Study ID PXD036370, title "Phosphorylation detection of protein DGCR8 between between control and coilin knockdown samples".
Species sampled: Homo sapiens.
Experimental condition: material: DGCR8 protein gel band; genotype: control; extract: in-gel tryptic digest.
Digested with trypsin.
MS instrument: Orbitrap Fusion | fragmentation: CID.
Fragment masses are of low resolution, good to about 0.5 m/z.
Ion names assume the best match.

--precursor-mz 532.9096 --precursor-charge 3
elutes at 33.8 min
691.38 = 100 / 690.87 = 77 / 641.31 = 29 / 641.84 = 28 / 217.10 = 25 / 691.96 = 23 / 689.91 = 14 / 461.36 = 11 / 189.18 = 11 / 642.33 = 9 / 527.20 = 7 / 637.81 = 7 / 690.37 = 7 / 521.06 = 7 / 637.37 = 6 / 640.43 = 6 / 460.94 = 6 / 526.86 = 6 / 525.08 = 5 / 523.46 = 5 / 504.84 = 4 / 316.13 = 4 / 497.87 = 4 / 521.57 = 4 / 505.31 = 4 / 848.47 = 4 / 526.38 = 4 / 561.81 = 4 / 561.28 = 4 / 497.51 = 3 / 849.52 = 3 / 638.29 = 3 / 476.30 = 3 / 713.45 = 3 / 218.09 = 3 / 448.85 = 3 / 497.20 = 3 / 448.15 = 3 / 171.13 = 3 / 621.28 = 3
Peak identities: 504.84 y7^2; 641.31 y9^2 +C(+57.02)I; 690.87 y10^2 +V; 461.36 y10^3; 217.10 b2 +SE; 316.13 b3 +V; 476.30 b4 +C(+57.02); 189.18 a2
Best hit: SEVC(+57.02)ILH(+15.99)EYM(+15.99)QR [35%]